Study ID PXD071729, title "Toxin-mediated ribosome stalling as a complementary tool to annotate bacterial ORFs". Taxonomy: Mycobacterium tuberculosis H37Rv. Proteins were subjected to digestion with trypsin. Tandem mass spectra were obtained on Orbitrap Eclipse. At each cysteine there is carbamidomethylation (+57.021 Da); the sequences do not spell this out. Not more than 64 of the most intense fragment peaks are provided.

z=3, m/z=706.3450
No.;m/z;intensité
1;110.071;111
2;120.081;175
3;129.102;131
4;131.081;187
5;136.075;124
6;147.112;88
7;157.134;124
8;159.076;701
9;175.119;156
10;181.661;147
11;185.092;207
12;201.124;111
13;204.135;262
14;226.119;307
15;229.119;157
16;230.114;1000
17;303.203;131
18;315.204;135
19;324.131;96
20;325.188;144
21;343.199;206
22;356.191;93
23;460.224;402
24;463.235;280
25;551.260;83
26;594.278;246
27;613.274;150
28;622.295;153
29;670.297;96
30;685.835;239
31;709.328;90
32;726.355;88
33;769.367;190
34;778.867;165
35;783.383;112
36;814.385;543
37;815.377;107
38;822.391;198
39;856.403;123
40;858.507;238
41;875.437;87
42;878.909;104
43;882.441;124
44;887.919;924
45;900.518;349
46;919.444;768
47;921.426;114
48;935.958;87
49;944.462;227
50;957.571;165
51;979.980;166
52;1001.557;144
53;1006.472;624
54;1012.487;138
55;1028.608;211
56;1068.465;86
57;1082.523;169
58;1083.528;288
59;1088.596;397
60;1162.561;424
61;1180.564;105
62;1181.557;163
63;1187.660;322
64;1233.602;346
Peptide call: TGALFAADHAGVSPDIMCVGK
Estimated confidence: confident, 99%
Close rivals: nothing close
Mods: only the fixed ones | Monoisotopic mass: 2116.0081 Da | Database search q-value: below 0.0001 | Precursor neutral mass: 2116.013 Da
Fragment ions:
m/z 147.112: y1
m/z 204.135: y2
m/z 303.203: y3
m/z 463.235: y4
m/z 594.278: y5
m/z 822.391: y7
m/z 919.444: y8
m/z 460.224: y8²⁺
m/z 1006.472: y9
m/z 1162.561: y11
m/z 1233.602: y12
m/z 685.835: y13²⁺
m/z 778.867: y15²⁺
m/z 814.385: y16²⁺
m/z 887.919: y17²⁺
m/z 944.462: y18²⁺
m/z 979.980: y19²⁺
m/z 159.076: b2
m/z 230.114: b3
m/z 343.199: b4
m/z 1012.487: b11
m/z 129.102: y1-H2O
m/z 878.909: y17-H2O²⁺
m/z 325.188: b4-H2O
m/z 131.081: a2
m/z 315.204: a4
m/z 185.092: SP internal
m/z 201.124: DI-CO internal
m/z 229.119: DI internal
m/z 324.131: ADH internal
m/z 110.071: imm H
m/z 120.081: imm F